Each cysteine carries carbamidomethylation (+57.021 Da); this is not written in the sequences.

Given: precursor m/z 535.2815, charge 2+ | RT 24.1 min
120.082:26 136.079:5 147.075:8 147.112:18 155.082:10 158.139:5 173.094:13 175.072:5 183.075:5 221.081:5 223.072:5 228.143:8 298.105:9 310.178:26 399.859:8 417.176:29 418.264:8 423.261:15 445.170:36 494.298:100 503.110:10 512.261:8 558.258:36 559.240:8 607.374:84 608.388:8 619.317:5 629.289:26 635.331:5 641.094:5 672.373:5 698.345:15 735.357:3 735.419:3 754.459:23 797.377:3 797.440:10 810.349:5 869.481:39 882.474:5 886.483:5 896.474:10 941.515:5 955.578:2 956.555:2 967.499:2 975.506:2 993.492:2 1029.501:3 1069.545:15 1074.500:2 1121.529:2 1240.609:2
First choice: EADFIALYK
Conf.: very strong, 99%
Mods: none
Calculated mass: 1068.5492 Da
Mass error: -0.7 ppm
Bond coverage: 7 of 8
Stretches of unproven order: E1-A2
Explained peaks:
120.082 26 imm(F)
136.079 5 n/a
147.075 8 n/a
147.112 18 y1
155.082 10 n/a
158.139 5 n/a
173.094 13 a2
175.072 5 n/a
183.075 5 b2-H2O
221.081 5 n/a
223.072 5 n/a
228.143 8 n/a
298.105 9 b3-H2O
310.178 26 y2
399.859 8 n/a
417.176 29 n/a
418.264 8 n/a
423.261 15 y3
445.170 36 b4-H2O
494.298 100 y4
503.110 10 n/a
512.261 8 n/a
558.258 36 b5-H2O
559.240 8 n/a
607.374 84 y5
608.388 8 n/a
619.317 5 n/a
629.289 26 b6-H2O
635.331 5 n/a
641.094 5 n/a
672.373 5 n/a
698.345 15 n/a
735.357 3 n/a
735.419 3 n/a
754.459 23 y6
797.377 3 n/a
797.440 10 n/a
810.349 5 n/a
869.481 39 y7
882.474 5 n/a
886.483 5 n/a
896.474 10 n/a
941.515 5 n/a
955.578 2 n/a
956.555 2 n/a
967.499 2 n/a
975.506 2 n/a
993.492 2 n/a
1029.501 3 n/a
1069.545 15 n/a
1074.500 2 n/a
1121.529 2 n/a
1240.609 2 n/a

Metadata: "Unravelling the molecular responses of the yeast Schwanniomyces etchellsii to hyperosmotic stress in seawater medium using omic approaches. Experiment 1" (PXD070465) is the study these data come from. Recorded for this sample: organism: Schwanniomyces etchellsii; strain: CECT 11406; material: yeast cells. The proteins underwent trypsin digestion. The mass spectrometer used for acquisition was TripleTOF 6600+.